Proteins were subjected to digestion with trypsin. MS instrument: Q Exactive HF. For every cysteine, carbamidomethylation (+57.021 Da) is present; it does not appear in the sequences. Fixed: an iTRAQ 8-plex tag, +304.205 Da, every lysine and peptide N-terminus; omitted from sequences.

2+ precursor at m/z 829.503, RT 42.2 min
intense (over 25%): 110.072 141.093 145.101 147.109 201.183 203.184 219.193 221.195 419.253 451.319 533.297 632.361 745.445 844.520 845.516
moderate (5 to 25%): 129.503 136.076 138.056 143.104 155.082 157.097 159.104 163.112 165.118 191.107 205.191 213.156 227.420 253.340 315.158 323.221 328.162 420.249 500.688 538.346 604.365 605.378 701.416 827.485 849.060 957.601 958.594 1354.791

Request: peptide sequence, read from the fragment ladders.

The precursor, m/z 829.503 with charge state 2+, has neutral mass 1656.991 Da.

y series, C-terminal end first, starting from the mass of water plus a proton (19.018):
y1 451.319: +432.301 = K(+304.21)
y2 538.346: +87.027 = S
y3 701.416: +163.070 = Y
From the last y ion up to MH+: 956.58 = residues not identified by this step

In the b series, reading runs from the N-terminus and begins at a proton (1.007):
b1 419.253: +418.246 = N with the terminal +304.21
b2 533.297: +114.044 = N
b3 632.361: +99.064 = V
b4 745.445: +113.084 = L/I
b5 844.520: +99.075 = V
b6 957.601: +113.081 = L/I
Mass difference, last b ion to MH+ minus H2O: 682.39 = residues not identified by this step

Matched to NNVLVLYSK, 1657.002 Da calc. The steps do not tell L from I, so the letters chosen there are not shown by the ladders.

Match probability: 0.99
Fragment ions: 451.319 = y1 | 538.346 = y2 | 701.416 = y3 | 419.253 = b1 | 533.297 = b2 | 632.361 = b3 | 745.445 = b4 | 844.520 = b5 | 957.601 = b6 | 827.485 = b5-17 | 604.365 = a3 | 136.076 = imm Y